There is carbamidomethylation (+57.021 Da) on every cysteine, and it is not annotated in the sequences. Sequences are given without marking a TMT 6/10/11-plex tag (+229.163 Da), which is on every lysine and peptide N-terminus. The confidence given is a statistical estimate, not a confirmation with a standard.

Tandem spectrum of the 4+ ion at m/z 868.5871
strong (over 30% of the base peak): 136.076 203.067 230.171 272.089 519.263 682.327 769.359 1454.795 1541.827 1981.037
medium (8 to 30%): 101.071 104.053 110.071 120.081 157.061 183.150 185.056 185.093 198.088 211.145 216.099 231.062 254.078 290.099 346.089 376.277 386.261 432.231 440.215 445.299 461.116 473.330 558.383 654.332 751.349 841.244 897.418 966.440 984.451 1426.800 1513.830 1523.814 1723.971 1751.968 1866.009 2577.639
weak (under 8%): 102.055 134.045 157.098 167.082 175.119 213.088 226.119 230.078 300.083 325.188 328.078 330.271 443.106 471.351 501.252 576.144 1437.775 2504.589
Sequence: SDSYSQSLKSPLNDMS[Phospho]DDDDDDDSS[Phospho]D (prob. 95%)
Theoretical neutral mass: 3470.3159 Da; Share of listed intensity explained: 80%; Bond coverage: 12 of 25; Source protein: Pleckstrin homology domain-containing family F member 2 (PLEKHF2, Q9H8W4); Protein positions: 224-249; Species: Homo sapiens; Precursor neutral mass: 3470.319 Da; Order not shown by the fragments: S1-D2, L8-K9, P11-L12, M15-S25
Assignments: 101.071 [Imm-Q] | 104.053 [Imm-M] | 134.045 [y1] | 136.076 [Imm-Y] | 157.098 [int SP-CO] | 167.082 [int SP-H2O] | 183.150 [int PL-CO] | 185.093 [int SP] | 198.088 [int SQ-H2O] | 203.067 [y2-H3PO4] | 211.145 [int PL] | 216.099 [int SQ] | 230.078 [int ND] | 230.171 [intact tag] | 231.062 [int DD] | 290.099 [y3-H3PO4] | 325.188 [int PLN] | 346.089 [int DDD] | 432.231 [b2] | 440.215 [int PLND] | 445.299 [int KS] | 461.116 [int DDDD] | 471.351 [int LK] | 501.252 [b3-H2O] | 519.263 [b3] | 558.383 [int SLK] | 654.332 [a4] | 682.327 [b4] | 751.349 [b5-H2O] | 769.359 [b5] | 897.418 [b6] | 966.440 [b7-H2O] | 984.451 [b7] | 1426.800 [a9] | 1437.775 [b9-NH3] | 1454.795 [b9] | 1513.830 [a10] | 1523.814 [b10-H2O] | 1541.827 [b10] | 1723.971 [a12] | 1751.968 [b12] | 1866.009 [b13] | 1981.037 [b14]

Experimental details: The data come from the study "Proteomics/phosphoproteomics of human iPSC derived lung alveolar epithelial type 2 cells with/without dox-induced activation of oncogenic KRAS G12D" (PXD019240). In terms of species, the sample is from Homo sapiens. Sample conditions: strain: iPSC line with NKX2-1 GFP and SFTPC tdTomato reporters; material: iPSC-derived alveolar epithelial type 2 cells; genotype: doxycycline-inducible KRAS G12D in AAVS1; extract: phosphopeptide enrichment; tmt mix: doxycycline vs vehicle. Digested with trypsin. Instrument: Q Exactive HF-X. Fragments with a clear isotope pattern were recalculated as singly charged ions.